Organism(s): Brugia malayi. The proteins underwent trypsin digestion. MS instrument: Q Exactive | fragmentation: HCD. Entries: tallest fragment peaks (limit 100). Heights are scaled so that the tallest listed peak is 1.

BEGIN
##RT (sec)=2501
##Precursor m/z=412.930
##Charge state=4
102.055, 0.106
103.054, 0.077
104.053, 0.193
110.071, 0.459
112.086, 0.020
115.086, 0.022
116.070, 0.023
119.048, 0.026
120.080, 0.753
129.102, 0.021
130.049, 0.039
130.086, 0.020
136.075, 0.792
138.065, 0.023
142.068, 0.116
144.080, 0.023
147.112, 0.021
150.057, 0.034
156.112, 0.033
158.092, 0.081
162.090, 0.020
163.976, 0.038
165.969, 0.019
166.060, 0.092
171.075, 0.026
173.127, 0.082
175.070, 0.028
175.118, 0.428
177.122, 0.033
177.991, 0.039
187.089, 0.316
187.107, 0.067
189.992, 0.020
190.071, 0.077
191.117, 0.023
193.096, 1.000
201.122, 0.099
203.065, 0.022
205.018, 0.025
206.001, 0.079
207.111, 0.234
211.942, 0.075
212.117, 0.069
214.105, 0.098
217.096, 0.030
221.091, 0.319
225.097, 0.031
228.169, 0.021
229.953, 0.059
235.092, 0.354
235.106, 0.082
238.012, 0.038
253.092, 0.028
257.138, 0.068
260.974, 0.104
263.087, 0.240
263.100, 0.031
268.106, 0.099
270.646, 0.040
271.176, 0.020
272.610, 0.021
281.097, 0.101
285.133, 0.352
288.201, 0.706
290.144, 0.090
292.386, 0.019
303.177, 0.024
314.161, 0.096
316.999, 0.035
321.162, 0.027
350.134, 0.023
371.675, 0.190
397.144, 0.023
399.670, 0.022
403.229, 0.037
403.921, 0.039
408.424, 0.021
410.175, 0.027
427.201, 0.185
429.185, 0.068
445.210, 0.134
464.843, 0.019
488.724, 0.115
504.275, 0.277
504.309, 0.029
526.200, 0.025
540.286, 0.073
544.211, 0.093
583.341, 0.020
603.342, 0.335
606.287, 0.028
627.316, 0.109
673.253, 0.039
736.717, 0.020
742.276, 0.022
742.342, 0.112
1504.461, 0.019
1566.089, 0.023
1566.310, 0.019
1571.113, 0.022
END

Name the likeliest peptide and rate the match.
FHSGDESFDSLHDR 99%

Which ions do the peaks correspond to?
102.055 = Imm-E | 110.071 = Imm-H | 112.086 = Imm-R-NH3 | 120.080 = Imm-F | 158.092 = y1-NH3 | 175.118 = y1 | 214.105 = y3++ | 257.138 = a2 | 270.646 = y4++ | 272.610 = b5++ | 285.133 = b2 | 290.144 = y2 | 314.161 = y5++ | 350.134 = SFD internal | 371.675 = y6++ | 397.144 = HSGD internal | 408.424 = parent-H2O++++ | 410.175 = y3-NH3 | 427.201 = y3 | 429.185 = b4 | 445.210 = y7++ | 488.724 = y8++ | 526.200 = b5-H2O | 540.286 = y4 | 544.211 = b5 | 627.316 = y5 | 673.253 = b6 | 742.276 = b7-H2O | 742.342 = y6

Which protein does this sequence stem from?
Lysine--tRNA ligase (Bma-kars-1, A0A0I9N4I6), residues 172 to 185.

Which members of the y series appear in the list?
y1, y2, y3, y4, y5, y6, y7 and y8.

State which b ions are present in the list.
b2, b4, b5 and b6.